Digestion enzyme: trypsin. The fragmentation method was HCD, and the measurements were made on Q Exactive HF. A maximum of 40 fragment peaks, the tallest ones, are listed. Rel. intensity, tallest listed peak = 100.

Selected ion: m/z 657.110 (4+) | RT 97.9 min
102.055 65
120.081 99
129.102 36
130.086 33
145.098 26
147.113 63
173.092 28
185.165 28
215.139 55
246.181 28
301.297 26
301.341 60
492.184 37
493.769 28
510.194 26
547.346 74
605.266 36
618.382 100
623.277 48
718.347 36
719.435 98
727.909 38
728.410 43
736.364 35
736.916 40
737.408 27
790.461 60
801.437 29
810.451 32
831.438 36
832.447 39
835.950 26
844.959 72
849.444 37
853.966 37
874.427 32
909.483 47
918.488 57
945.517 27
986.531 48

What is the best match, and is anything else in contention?
EQDHIIIIPRGLSFSEATASTLVK
Match confidence: 0.99
Other possibilities: -

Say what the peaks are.
| m/z | ion |
|---|---|
| 102.055 | a1+ |
| 120.081 | immonium F |
| 129.102 | y1-H2O+ |
| 130.086 | y1-NH3+ |
| 145.098 | AT-CO internal |
| 147.113 | y1+ |
| 173.092 | AT internal |
| 215.139 | TL internal |
| 246.181 | y2+ |
| 492.184 | b4-H2O+ |
| 510.194 | b4+ |
| 547.346 | y5+ |
| 605.266 | b5-H2O+ |
| 618.382 | y6+ |
| 623.277 | b5+ |
| 718.347 | b6-H2O+ |
| 719.435 | y7+ |
| 727.909 | b13-H2O++ |
| 728.410 | b13-NH3++ |
| 736.364 | b6+ |
| 736.916 | b13++ |
| 790.461 | y8+ |
| 801.437 | b14-H2O++ |
| 810.451 | b14++ |
| 831.438 | b7-H2O+ |
| 832.447 | y16++ |
| 844.959 | b15-H2O++ |
| 849.444 | b7+ |
| 853.966 | b15++ |
| 909.483 | b16-H2O++ |
| 918.488 | b16++ |

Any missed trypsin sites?
The enzyme failed to cut after R10, giving a count of 1.

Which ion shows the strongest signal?
The peak at m/z 618.382 belongs to y6+, i.e. the last 6 residues (ASTLVK), charge 1+.

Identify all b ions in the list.
b4, b5, b6, b7, b13, b14, b15 and b16.

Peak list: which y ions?
y1, y2, y5, y6, y7, y8 and y16.